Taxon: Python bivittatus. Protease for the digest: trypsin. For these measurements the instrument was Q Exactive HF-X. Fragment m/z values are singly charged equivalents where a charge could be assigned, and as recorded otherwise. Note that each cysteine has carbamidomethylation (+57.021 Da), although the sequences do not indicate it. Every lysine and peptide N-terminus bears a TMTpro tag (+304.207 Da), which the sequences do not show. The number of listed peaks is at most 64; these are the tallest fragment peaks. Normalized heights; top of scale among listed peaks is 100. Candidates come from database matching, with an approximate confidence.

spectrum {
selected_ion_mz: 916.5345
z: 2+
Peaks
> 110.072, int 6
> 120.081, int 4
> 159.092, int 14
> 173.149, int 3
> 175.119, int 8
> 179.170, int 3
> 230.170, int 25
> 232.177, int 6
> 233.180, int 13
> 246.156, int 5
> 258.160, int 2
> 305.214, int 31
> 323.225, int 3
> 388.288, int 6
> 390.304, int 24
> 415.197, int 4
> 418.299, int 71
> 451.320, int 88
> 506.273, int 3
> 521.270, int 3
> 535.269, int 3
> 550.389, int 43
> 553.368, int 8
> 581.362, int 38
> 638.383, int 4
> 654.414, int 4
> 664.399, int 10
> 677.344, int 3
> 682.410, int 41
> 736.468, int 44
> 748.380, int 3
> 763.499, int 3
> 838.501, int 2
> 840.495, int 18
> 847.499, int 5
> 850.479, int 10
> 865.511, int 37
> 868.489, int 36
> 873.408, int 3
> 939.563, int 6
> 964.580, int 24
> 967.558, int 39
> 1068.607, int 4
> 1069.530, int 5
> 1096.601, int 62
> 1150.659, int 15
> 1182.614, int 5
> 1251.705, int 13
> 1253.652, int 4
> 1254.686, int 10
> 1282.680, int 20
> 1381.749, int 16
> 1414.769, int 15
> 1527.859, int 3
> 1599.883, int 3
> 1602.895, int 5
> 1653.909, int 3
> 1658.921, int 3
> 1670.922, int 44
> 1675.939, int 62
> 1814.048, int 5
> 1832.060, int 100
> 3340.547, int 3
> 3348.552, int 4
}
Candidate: LYTWVEWVK
Match probability: 99%
Not ruled out: nothing close
Elemental formula: C78[13C]14H136N14[15N]4O20
Calculated mass: 1831.0529 Da
Matched intensity: 77%
Bonds covered: 8 of 8
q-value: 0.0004
Protein's organism: Python bivittatus
Order not shown by the fragments: none
Annotated peaks: {"W immonium": 159.092, "intact tag": 305.214, "a1": 390.304, "internal WVE": 415.197, "b1": 418.299, "y1": 451.320, "y2": 550.389, "a2": 553.368, "b2": 581.362, "a3": 654.414, "b3-H2O": 664.399, "b3": 682.410, "y3": 736.468, "a4": 840.495, "y4-H2O": 847.499, "b4-H2O": 850.479, "y4": 865.511, "b4": 868.489, "a5": 939.563, "y5": 964.580, "b5": 967.558, "a6": 1068.607, "b6": 1096.601, "y6": 1150.659, "y7": 1251.705, "a7": 1254.686, "b7": 1282.680, "b8": 1381.749, "y8": 1414.769, "p": 1832.060}